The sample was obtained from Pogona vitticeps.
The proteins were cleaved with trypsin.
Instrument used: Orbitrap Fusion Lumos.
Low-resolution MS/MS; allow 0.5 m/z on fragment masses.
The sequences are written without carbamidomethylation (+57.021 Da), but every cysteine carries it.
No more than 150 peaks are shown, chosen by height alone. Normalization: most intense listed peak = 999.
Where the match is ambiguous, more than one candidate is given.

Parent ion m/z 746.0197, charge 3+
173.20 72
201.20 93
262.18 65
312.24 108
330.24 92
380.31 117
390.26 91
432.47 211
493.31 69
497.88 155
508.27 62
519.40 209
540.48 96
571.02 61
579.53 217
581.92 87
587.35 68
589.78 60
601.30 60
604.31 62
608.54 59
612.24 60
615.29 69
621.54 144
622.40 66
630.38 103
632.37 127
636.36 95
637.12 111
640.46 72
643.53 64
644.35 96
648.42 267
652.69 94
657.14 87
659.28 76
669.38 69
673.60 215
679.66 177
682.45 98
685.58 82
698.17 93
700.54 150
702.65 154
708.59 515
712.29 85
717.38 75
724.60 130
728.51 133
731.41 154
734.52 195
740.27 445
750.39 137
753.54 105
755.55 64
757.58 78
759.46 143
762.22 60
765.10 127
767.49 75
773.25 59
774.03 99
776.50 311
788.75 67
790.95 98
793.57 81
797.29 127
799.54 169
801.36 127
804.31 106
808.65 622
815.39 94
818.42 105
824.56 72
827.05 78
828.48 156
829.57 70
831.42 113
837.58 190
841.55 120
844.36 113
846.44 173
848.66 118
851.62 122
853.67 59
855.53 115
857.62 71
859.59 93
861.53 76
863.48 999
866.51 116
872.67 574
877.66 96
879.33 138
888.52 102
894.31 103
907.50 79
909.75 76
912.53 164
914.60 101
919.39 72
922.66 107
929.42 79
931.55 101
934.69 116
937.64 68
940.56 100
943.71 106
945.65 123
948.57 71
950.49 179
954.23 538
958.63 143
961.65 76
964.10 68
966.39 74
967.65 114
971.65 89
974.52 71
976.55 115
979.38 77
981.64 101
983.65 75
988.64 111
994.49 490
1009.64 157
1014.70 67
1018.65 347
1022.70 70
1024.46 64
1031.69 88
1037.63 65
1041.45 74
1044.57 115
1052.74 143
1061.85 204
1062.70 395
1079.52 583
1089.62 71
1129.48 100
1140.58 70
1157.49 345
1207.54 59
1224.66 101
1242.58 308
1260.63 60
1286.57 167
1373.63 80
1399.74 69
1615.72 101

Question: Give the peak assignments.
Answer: 262.18 -> y2 | 390.26 -> y3 | 519.40 -> y4 | 648.42 -> y5 | 776.50 -> y6 | 863.48 -> y7 | 432.47 -> y7^2 | 994.49 -> y8 | 497.88 -> y8^2 | 1157.49 -> y9 | 579.53 -> y9^2 | 1286.57 -> y10 | 1399.74 -> y11 | 700.54 -> y11^2 | 765.10 -> y12^2 | 1615.72 -> y13 | 808.65 -> y13^2 | 872.67 -> y14^2 | 954.23 -> y15^2 | 1018.65 -> y16^2 | 679.66 -> y16^3 | 201.20 -> b2 | 330.24 -> b3 | 493.31 -> b4 | 837.58 -> b7 | 950.49 -> b8 | 1079.52 -> b9 | 540.48 -> b9^2 | 1242.58 -> b10 | 1373.63 -> b11 | 859.59 -> b14^2 | 1031.69 -> b17^2 | 759.46 -> y6-NH3 | 846.44 -> y7-NH3 | 976.55 -> y8-H2O | 1140.58 -> y9-NH3 | 312.24 -> b3-H2O | 604.31 -> b5-NH3 | 173.20 -> a2 | 708.59 -> y17^3 or b6 | 740.27 -> precursor-H2O^3

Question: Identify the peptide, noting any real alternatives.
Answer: LSEYKSELEYMSQEEKSR
Confidence: 99%
Close rivals: none

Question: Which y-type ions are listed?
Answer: y2, y3, y4, y5, y6, y7, y8, y9, y10, y11, y12, y13, y14, y15 and y16.